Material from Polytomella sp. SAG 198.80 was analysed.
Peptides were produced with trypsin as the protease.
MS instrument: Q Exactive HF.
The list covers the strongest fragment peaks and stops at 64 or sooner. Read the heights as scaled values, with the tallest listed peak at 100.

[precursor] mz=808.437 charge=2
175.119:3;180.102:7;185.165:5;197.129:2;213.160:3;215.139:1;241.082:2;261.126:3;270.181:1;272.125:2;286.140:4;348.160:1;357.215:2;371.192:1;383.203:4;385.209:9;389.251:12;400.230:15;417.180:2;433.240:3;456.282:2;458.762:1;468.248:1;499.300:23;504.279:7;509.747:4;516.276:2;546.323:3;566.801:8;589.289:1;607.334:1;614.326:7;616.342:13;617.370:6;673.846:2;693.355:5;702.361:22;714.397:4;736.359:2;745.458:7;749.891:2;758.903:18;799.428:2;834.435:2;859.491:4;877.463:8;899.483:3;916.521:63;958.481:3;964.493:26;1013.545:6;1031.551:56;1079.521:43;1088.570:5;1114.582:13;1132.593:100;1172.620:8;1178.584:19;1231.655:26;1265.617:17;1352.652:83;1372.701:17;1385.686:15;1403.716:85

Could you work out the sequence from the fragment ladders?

The precursor sits at m/z 808.437 with charge 2+, so the neutral mass is 1614.859 Da.

y series read C-terminus first; origin at water plus a proton (19.018):
y1 175.119: +156.101 = R
y3 389.251: +214.132 = perhaps L/I + T (order unknown)
y4 504.279: +115.028 = D
y5 617.370: +113.091 = L/I
y6 745.458: +128.088 = K
y7 859.491: +114.033 = N
y8 916.521: +57.030 = G
y9 1031.551: +115.030 = D
y10 1132.593: +101.042 = T
y11 1231.655: +99.062 = V
y13 1403.716: +172.061 = perhaps D + G (order unknown)
Subtracting the last y ion from MH+: 212.15 = perhaps L/I + V (order unknown)

b ions in order from the N-terminus, measured from a proton (1.007):
b2 213.160: +212.153 = perhaps L/I + V (order unknown)
b3 270.181: +57.021 = G
b4 385.209: +115.028 = D

Together the steps give [gap 212.153]GDVTDGNKLD[gap 214.132]R, with each open stretch written as its mass. Leu and Ile weigh the same, so both are written L.

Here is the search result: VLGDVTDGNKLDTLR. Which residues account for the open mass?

VL accounts for the 212.153 gap (calc. 212.152).
TL accounts for the 214.132 gap (calc. 214.132).
The peptide's calculated mass is 1614.858 Da.

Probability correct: 0.99
Labelled peaks:
1132.593 y10
1403.716 y13
916.521 y8
1031.551 y9
1231.655 y11
702.361 y13++
758.903 y14++
1385.686 y13-H2O
616.342 y11++
1114.582 y10-H2O
389.251 y3
385.209 b4
566.801 y10++
504.279 y4
745.458 y6
1013.545 y9-H2O
617.370 y5
185.165 a2
693.355 y13-H2O++
286.140 internal-LGD
859.491 y7
175.119 y1
213.160 b2
749.891 y14-H2O++
516.276 y9++
673.846 y12++
799.428 p-H2O++
357.215 a4
272.125 internal-GDV
197.129 internal-TL-H2O
458.762 y8++
215.139 internal-TL
607.334 y11-H2O++
270.181 b3